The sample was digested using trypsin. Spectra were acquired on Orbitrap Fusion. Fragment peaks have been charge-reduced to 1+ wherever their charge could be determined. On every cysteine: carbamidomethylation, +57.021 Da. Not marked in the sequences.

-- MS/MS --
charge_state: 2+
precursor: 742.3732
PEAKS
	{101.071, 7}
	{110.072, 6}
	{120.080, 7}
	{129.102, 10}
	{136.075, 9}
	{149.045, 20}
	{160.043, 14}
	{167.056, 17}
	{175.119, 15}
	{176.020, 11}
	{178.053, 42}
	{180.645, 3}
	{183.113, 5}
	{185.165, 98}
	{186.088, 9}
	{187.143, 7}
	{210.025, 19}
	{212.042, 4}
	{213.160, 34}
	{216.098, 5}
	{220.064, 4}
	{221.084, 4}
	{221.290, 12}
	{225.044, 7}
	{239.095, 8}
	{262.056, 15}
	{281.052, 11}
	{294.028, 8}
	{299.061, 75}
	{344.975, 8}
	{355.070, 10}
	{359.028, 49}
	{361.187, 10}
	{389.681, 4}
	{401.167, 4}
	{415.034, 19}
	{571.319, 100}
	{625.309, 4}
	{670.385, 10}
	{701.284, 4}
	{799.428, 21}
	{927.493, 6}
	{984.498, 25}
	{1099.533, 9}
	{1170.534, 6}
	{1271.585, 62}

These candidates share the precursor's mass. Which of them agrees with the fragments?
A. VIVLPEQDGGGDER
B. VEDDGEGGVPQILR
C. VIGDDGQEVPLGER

C

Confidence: confident
Labelled peaks: y5 571.319; a2 185.165; y12 1271.585; b2 213.160; y9 984.498; y7 799.428; y1 175.119; y6 670.385; y3 361.187; y10 1099.533; internal GQ 186.088; Imm-Q 101.071; y8 927.493; internal IGDD 401.167